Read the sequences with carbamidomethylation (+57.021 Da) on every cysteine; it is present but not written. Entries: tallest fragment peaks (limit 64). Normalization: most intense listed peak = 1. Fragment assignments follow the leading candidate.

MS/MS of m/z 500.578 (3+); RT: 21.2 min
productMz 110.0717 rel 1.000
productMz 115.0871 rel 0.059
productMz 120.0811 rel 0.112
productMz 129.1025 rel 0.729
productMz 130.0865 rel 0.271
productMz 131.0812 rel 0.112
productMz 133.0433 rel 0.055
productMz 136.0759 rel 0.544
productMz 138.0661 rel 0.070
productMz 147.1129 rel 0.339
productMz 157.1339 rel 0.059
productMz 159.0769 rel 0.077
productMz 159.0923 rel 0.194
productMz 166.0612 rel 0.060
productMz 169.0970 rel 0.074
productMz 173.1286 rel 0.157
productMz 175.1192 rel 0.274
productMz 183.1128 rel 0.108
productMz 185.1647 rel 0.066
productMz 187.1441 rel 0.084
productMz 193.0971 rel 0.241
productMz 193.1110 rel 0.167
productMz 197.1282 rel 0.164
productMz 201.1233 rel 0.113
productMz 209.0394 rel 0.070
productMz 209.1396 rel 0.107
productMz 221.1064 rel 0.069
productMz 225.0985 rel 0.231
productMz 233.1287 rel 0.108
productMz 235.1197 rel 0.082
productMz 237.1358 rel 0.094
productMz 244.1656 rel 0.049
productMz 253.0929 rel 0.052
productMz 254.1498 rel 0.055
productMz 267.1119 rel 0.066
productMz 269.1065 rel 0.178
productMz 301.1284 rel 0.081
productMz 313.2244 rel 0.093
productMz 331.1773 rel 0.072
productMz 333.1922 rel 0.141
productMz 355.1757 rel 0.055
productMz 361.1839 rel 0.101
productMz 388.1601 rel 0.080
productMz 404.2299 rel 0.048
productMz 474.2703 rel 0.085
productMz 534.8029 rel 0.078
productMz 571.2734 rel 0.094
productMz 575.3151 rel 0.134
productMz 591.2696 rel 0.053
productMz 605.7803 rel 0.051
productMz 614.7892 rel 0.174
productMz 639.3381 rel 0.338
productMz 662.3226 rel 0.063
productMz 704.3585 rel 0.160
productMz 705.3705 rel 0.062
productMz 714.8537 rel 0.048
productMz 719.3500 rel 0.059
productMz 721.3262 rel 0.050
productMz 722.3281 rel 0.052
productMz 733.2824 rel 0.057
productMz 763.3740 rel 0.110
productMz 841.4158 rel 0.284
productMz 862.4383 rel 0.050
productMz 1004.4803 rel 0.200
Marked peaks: 175.1192 y1; 361.1839 y3; 474.2703 y4; 575.3151 y5; 704.3585 y6; 841.4158 y7; 1004.4803 y8; 571.2734 y9++; 614.7892 y10++; 714.8537 y12++; 159.0769 b2; 605.7803 y10-H2O++; 662.3226 y11-H2O++; 254.1498 b3-H2O; 131.0812 a2; 244.1656 a3; 388.1601 int SHY; 110.0717 imm H; 136.0759 imm Y
Shortlist:
1. ASISHYHETLGER, probability 0.99
Molecular formula: C64H98N20O22
Theoretical neutral mass: 1498.7165 Da
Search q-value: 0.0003
Protein match: Transmembrane 9 superfamily member (M513_07394, A0A085NC84)
Position in protein: 61-73
Stretches of unproven order: G11-E12

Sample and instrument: Taxon: Trichuris suis. The proteins underwent trypsin digestion. Recorded on Q Exactive.